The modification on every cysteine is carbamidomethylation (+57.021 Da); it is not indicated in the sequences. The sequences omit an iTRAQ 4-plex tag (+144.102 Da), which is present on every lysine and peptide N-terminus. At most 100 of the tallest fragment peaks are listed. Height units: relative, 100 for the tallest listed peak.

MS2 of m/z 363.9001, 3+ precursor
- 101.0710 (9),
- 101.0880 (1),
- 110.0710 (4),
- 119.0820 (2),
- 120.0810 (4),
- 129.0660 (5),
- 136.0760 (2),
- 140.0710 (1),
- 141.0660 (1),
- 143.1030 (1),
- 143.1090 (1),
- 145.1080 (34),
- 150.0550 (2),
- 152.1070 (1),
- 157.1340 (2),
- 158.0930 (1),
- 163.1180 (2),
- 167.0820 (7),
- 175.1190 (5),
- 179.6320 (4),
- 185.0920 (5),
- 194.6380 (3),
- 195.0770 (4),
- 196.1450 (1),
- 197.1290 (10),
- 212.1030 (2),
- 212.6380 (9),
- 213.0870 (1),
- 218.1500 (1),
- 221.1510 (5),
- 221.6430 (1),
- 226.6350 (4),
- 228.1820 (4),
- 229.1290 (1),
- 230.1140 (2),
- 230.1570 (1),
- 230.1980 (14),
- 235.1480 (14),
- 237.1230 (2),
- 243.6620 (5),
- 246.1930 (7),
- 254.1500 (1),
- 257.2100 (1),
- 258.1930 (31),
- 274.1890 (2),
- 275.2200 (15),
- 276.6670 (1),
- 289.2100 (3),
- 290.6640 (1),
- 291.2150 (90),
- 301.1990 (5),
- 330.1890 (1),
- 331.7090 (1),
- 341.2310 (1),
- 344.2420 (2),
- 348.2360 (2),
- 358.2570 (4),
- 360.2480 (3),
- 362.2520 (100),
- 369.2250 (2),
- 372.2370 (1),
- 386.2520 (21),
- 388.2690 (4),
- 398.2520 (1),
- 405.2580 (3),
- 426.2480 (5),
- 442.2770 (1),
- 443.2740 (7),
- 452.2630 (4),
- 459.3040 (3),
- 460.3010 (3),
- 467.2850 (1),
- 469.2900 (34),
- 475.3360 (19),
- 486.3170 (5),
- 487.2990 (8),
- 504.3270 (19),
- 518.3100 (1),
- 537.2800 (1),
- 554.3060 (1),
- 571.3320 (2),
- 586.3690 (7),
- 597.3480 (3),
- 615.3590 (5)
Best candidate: LQTQLAK (very high, 99%)
Modified residues: only the fixed ones; Elemental formula: C43[13C]6H88N12[15N]2O13; Calculated mass: 1088.6797 Da; Error: -1.2 ppm; Bonds covered: 6 of 6; Protein: Tektin-5 (Tekt5, G5E8A8); Protein's organism: Mus musculus; Order taken from the database: none
Peak labels: y1 = 291.2150; y2 = 362.2520; y3 = 475.3360; b1 = 258.1930; b2 = 386.2520; b3 = 487.2990; b4 = 615.3590; y1-17 = 274.1890; y2-18 = 344.2420; y4-17 = 586.3690; b2-17 = 369.2250; b3-18 = 469.2900; b4-18 = 597.3480; a1 = 230.1980; a2 = 358.2570; a3 = 459.3040; int(QT-18) = 212.1030; int(QT) = 230.1140; Imm-Q = 101.0710; whole tag = 145.1080

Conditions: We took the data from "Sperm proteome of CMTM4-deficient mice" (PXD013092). Origin (species): Mus musculus. The sample: material: sperm; itraq mix: Cmtm4 knockout and wild type. Protein cleavage by trypsin. Instrument for these spectra: Q Exactive.